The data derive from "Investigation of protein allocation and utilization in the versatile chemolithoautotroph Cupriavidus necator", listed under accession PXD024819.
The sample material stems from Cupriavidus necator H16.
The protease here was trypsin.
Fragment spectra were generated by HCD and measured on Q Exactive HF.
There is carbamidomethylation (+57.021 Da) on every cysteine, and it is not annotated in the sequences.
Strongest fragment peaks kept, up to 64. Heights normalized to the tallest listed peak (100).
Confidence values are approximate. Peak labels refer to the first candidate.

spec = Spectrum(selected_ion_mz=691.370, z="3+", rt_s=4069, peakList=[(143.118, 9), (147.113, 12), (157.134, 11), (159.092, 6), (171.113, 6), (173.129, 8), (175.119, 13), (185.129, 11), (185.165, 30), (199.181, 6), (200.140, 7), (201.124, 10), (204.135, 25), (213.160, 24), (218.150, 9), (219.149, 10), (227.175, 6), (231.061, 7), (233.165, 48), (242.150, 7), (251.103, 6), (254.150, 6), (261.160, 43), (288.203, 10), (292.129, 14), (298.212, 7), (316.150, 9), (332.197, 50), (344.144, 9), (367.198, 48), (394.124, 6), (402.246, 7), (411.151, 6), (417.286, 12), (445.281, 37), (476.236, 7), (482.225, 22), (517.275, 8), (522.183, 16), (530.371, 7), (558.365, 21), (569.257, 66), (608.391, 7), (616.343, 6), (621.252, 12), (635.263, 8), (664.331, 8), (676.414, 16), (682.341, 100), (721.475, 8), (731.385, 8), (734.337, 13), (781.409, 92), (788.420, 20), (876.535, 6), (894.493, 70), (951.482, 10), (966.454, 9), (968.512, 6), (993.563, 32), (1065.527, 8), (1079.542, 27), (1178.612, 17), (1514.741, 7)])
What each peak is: 147.11 (y1 +K), 204.14 (y2 +G), 367.20 (y3 +Y), 482.23 (y4 +D), 569.26 (y5 +S), 682.34 (y6 +L), 781.41 (y7 +V), 894.49 (y8 +L), 993.56 (y9 +V), 1514.74 (y13), 261.16 (b2 +FL), 332.20 (b3 +A), 445.28 (b4 +L), 558.37 (b5 +I), 788.42 (b7 +N(deam)D), 951.48 (b8 +Y), 1079.54 (b9 +Q), 1178.61 (b10 +V), 664.33 (y6-H2O), 233.17 (a2), 417.29 (a4), 530.37 (a5), 157.13 (internal-LA-CO), 173.13 (internal-LS-CO), 185.13 (internal-LA), 185.17 (internal-VL-CO), 199.18 (internal-LI-CO), 201.12 (internal-LS), 213.16 (internal-VL), 227.18 (internal-LI), 231.06 (internal-N(deam)D), 292.13 (internal-YQ), 298.21 (internal-LAL), 316.15 (internal-LSD), 344.14 (internal-IN(deam)D), 394.12 (internal-N(deam)DY), 522.18 (internal-N(deam)DYQ)
Candidate peptides: {"FLALIN(deam)DYQVLVLSDYGK": "fairly confident"}
Modifications: deamidation on N6 | Elemental formula: C98H150N20O29 | Monoisotopic mass: 2071.0878 Da | Explained intensity: 81% | Bond coverage: 15 of 17 | Protein match: D-beta-D-heptose 7-phophosphate kinase (hldA, Q0KDH1) | Protein positions: 140-157 | Measured neutral mass: 2071.088 Da